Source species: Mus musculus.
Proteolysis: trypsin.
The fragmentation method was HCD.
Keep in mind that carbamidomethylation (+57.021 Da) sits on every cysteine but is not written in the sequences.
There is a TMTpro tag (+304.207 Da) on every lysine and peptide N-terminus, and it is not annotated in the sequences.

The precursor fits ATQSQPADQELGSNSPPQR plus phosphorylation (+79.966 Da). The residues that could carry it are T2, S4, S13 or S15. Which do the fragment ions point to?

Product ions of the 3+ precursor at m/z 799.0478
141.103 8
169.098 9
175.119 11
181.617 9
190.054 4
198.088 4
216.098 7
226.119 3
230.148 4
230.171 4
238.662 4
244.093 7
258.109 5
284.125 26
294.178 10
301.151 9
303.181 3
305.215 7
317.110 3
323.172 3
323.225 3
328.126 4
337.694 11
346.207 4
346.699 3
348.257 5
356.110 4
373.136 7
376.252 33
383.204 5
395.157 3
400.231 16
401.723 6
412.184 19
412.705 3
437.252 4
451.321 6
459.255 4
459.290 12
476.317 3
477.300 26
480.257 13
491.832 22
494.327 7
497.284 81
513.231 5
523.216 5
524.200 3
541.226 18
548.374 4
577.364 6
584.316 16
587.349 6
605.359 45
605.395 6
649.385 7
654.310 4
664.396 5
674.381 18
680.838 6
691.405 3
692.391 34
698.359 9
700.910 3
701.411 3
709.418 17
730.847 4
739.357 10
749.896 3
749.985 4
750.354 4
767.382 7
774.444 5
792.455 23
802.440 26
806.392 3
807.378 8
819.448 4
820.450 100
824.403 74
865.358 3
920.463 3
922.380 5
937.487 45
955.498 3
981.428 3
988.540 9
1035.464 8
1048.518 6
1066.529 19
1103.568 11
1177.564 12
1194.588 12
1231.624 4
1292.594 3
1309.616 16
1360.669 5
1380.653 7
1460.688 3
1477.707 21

The site of modification is S13; the peptide is ATQSQPADQELGS(+79.97)NSPPQR. On the basis of y5 at 584.316 and y6 at 698.359, the site that fits is S13, not S15. b4 at 692.391, b5 at 820.450 and b8 at 1103.568 can be matched with the modification on S13, but not with it on S4. The observation of b3 at 605.359, b4 at 692.391 and b5 at 820.450 is consistent with S13 and inconsistent with T2.

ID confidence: almost certain
Assigned peaks:
820.450,b5
497.284,y4
824.403,y8-H3PO4
937.487,y9-H3PO4
605.359,b3
692.391,b4
376.252,b1
284.125,internal PAD
477.300,b2
802.440,b5-H2O
792.455,a5
1477.707,y14-H3PO4
412.184,internal QPAD
1066.529,y10-H3PO4
541.226,internal PADQE
674.381,b4-H2O
400.231,y3
1309.616,y12-H3PO4
584.316,y5
480.257,y4-NH3
1194.588,y11-H3PO4
459.290,b2-H2O
175.119,y1
1103.568,b8
739.357,y14-H3PO4++
698.359,y6
988.540,b7
169.098,internal PA
141.103,internal PA-CO
1035.464,y9
767.382,y7-H3PO4
244.093,internal DQ
1380.653,y13-H3PO4
373.136,internal DQE
305.215,whole tag
216.098,internal QS
587.349,b3-H2O
577.364,a3
664.396,a4
1360.669,b10
348.257,a1
922.380,y8
258.109,internal QE
383.204,y3-NH3
654.310,internal PADQEL
198.088,internal QS-H2O
1231.624,b9
303.181,y2
226.119,internal QP
323.172,internal PPQ
865.358,y7
412.705,y8-H3PO4++